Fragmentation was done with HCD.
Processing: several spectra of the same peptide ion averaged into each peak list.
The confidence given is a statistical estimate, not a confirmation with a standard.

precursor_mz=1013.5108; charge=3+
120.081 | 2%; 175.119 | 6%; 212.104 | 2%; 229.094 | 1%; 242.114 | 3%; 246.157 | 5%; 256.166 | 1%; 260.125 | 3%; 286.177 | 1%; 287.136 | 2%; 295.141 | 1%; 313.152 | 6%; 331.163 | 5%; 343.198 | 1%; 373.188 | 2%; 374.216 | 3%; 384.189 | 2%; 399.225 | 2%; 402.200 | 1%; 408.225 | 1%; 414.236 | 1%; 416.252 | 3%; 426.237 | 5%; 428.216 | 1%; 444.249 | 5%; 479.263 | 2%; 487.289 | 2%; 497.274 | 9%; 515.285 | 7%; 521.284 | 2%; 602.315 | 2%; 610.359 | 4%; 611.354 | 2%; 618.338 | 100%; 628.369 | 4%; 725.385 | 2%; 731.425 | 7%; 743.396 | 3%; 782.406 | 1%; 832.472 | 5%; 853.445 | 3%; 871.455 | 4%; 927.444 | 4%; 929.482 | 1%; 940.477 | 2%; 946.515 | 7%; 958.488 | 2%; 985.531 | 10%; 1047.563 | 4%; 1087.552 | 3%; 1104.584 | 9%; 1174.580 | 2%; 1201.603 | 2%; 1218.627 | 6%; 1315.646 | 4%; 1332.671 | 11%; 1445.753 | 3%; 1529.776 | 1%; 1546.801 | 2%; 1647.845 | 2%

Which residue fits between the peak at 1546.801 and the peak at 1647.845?
The gap is 101.044, which matches threonine (T), residue mass 101.048.

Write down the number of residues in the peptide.
Peptide length = 30 residues.

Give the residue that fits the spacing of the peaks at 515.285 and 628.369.
A difference of 113.084 is observed; it matches leucine or isoleucine (L/I), residue mass 113.084.

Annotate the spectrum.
{"imm. F": 120.081, "y1": 175.119, "NN internal": 229.094, "b3-H2O": 242.114, "y2": 246.157, "ALA internal": 256.166, "b3": 260.125, "TAL internal": 286.177, "SAQ internal": 287.136, "b4-H2O": 313.152, "b4": 331.163, "GTAL internal": 343.198, "PFQ internal": 373.188, "y3": 374.216, "AQTT internal": 402.200, "y7-NH3++": 408.225, "a5": 416.252, "b5-H2O": 426.237, "b5": 444.249, "a6": 487.289, "b6-H2O": 497.274, "b6": 515.285, "y4": 521.284, "b7-H2O": 610.359, "b7-H2O iso1": 611.354, "y5": 618.338, "b7": 628.369, "b8-H2O": 725.385, "y6": 731.425, "b8": 743.396, "b9-H2O": 782.406, "y7": 832.472, "b10-H2O": 853.445, "b10": 871.455, "y8-NH3": 929.482, "b11-H2O": 940.477, "y8": 946.515, "b11": 958.488, "y9": 1047.563, "b12-H2O": 1087.552, "y10": 1104.584, "b13-H2O": 1174.580, "y11-NH3": 1201.603, "y11": 1218.627, "y12-NH3": 1315.646, "y12": 1332.671, "y13": 1445.753, "y14-NH3": 1529.776, "y14": 1546.801, "y15": 1647.845}

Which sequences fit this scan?
1. TGTALALDGASFSAQTTLNNGTNTIPFQAR [99%]

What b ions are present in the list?
b3, b4, b5, b6, b7, b8, b10 and b11.

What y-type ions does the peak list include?
y1, y2, y3, y4, y5, y6, y7, y8, y9, y10, y11, y12, y13, y14 and y15.

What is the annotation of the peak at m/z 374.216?
m/z 374.216 represents y3, namely the last 3 residues (QAR), charge 1+.

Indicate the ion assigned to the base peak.
The identity of the m/z 618.338 peak is y5: the last 5 residues (PFQAR), charge 1+.